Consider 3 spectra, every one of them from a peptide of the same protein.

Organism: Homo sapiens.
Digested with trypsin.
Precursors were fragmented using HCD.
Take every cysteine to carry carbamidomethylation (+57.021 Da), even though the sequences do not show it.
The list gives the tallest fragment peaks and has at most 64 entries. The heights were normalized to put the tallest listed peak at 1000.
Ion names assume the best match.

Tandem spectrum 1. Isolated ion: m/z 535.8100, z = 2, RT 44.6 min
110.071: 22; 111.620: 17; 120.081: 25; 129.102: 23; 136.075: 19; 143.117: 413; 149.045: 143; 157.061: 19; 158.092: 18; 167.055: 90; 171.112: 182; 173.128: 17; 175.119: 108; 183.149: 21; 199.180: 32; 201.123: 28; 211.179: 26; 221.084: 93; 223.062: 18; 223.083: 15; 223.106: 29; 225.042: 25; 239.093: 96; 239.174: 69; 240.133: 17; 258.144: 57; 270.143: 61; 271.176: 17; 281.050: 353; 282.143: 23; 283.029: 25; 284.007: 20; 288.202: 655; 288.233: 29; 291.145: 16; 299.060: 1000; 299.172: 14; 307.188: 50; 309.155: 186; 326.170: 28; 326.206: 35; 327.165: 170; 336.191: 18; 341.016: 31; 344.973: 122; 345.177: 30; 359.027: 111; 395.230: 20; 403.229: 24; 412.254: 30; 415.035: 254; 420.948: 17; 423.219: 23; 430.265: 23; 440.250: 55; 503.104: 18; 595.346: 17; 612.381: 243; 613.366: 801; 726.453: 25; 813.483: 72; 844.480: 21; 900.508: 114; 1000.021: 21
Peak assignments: [(143.12, "a2"), (158.09, "y1-NH3"), (171.11, "b2"), (173.13, "internal IS-CO"), (175.12, "y1"), (201.12, "internal IS"), (240.13, "b3-H2O"), (258.14, "b3"), (271.18, "y2-NH3"), (288.20, "y2"), (307.19, "y5^2"), (326.17, "internal PIN[Deamidated]"), (327.17, "b4-H2O"), (345.18, "b4"), (403.23, "y3"), (440.25, "b5-H2O"), (613.37, "y5"), (726.45, "y6"), (813.48, "y7"), (900.51, "y8")]
Proposed peptides: {"GISSIPIN[Deamidated]LR": "99%"}

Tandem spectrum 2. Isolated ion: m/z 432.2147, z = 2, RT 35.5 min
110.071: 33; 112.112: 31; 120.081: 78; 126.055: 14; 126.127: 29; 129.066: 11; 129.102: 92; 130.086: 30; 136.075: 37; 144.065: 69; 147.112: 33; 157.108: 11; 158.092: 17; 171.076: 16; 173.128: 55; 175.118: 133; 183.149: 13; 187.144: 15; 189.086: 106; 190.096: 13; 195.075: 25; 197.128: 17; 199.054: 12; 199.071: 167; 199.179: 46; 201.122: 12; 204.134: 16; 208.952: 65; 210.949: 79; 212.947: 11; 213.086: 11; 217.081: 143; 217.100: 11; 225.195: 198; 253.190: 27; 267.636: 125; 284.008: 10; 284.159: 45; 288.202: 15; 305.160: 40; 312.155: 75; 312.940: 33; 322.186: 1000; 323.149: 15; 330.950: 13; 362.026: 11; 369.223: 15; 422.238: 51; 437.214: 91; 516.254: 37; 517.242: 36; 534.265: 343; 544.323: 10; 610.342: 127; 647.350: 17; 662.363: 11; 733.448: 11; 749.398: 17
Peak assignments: [(120.08, "F immonium"), (157.11, "y1-H2O"), (158.09, "y1-NH3"), (175.12, "y1"), (189.09, "a2"), (199.07, "b2-H2O"), (213.09, "internal PN[Deamidated]"), (217.08, "b2"), (267.64, "y4^2"), (305.16, "y2-NH3"), (312.16, "b3-H2O"), (322.19, "y2"), (437.21, "y3"), (516.25, "y4-H2O"), (517.24, "y4-NH3"), (534.27, "y4"), (647.35, "y5")]
Proposed peptides: {"DTLPN[Deamidated]FR": "99%"}

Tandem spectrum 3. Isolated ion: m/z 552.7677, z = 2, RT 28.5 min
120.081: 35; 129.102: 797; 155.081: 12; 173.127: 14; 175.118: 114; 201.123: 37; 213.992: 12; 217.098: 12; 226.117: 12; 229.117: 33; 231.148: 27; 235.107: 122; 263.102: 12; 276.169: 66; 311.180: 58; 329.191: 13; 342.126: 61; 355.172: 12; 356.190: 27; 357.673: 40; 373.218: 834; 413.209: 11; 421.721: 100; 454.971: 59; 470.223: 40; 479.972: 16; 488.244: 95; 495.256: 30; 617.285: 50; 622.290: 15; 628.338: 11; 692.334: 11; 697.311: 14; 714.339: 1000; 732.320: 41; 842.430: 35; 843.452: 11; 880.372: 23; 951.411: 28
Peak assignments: [(120.08, "F immonium"), (175.12, "y1"), (235.11, "a2"), (263.10, "b2"), (276.17, "y2"), (342.13, "internal PED"), (356.19, "y3-NH3"), (357.67, "y6^2"), (373.22, "y3"), (413.21, "y7-NH3^2"), (421.72, "y7^2"), (470.22, "internal KPED"), (488.24, "b4"), (495.26, "y8^2"), (617.29, "b5"), (697.31, "y6-NH3"), (714.34, "y6"), (732.32, "b6"), (842.43, "y7")]
Proposed peptides: {"N[Deamidated]FKPEDPTR": "99%"}

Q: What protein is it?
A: Dynamin-3 (DNM3, Q9UQ16).

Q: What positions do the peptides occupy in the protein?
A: GISSIPINLR (114-123), DTLPNFR (291-297), NFKPEDPTR (316-324).

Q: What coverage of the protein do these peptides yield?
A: Coverage by residue: 26 of 869 (3%).